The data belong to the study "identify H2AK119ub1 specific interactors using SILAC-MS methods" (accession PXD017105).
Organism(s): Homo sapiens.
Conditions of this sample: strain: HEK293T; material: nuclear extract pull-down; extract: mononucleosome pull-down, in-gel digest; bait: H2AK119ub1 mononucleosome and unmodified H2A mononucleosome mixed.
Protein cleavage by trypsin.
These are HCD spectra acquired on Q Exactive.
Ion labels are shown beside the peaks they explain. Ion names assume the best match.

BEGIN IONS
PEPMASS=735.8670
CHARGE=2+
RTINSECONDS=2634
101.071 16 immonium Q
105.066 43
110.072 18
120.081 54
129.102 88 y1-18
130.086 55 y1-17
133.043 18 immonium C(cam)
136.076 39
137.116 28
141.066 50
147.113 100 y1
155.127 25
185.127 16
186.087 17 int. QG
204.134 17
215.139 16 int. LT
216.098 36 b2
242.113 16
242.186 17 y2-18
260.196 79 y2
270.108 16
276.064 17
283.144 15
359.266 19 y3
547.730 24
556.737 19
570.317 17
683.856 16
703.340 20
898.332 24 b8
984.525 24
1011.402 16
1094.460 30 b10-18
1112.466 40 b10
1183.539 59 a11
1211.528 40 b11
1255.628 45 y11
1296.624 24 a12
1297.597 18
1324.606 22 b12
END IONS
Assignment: SQGC(+57.02)SEQVLTVLK and a sodium ion in place of a proton (+21.982 Da), position not fixed by the fragments (90%)
Protein match: DNA-dependent protein kinase catalytic subunit (PRKDC, P78527)
Residues: 3290-3302